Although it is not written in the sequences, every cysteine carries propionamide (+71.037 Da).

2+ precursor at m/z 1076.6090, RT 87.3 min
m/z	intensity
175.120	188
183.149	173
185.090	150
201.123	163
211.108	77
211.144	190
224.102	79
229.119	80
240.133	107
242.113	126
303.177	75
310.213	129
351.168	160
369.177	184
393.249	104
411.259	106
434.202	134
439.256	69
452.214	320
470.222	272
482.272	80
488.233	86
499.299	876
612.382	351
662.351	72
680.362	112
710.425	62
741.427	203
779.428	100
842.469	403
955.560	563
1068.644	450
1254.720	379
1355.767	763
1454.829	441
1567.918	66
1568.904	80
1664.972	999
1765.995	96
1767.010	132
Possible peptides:
#1 EVGTTPIVTWLLTEIPVGAR (near certain)
Mods: none | Error: +4.4 ppm | Explained intensity: 86% | Backbone bonds with an ion: 15 of 19 | Observed mass: 2151.203 Da
Matched peaks:
m/z 175.120: y1
m/z 183.149: internal-PI-CO
m/z 201.123: a2
m/z 211.108: b2-H2O
m/z 211.144: internal-PI
m/z 229.119: b2
m/z 303.177: y3
m/z 310.213: internal-PIV
m/z 369.177: b4-H2O
m/z 411.259: internal-TPIV
m/z 439.256: internal-EIPV
m/z 470.222: b5-H2O
m/z 482.272: y5-NH3
m/z 488.233: b5
m/z 499.299: y5
m/z 612.382: y6
m/z 680.362: b7-H2O
m/z 710.425: internal-PIVTWL
m/z 741.427: y7
m/z 779.428: b8-H2O
m/z 842.469: y8
m/z 955.560: y9
m/z 1068.644: y10
m/z 1254.720: y11
m/z 1355.767: y12
m/z 1454.829: y13
m/z 1567.918: y14
m/z 1664.972: y15
m/z 1765.995: y16
m/z 1767.010: y16 isotope

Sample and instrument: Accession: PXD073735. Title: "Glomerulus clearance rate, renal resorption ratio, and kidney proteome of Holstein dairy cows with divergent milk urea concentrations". Organism(s): Bos taurus. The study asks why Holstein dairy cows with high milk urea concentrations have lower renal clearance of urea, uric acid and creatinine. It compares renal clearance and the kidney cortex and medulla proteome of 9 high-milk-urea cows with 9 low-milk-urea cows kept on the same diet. Sample conditions: strain: German Holstein; material: kidney cortex and medulla; medium: total mixed ration, 15% crude protein. Protein digestion was performed with trypsin. Mass spectrometer used: Q Exactive HF.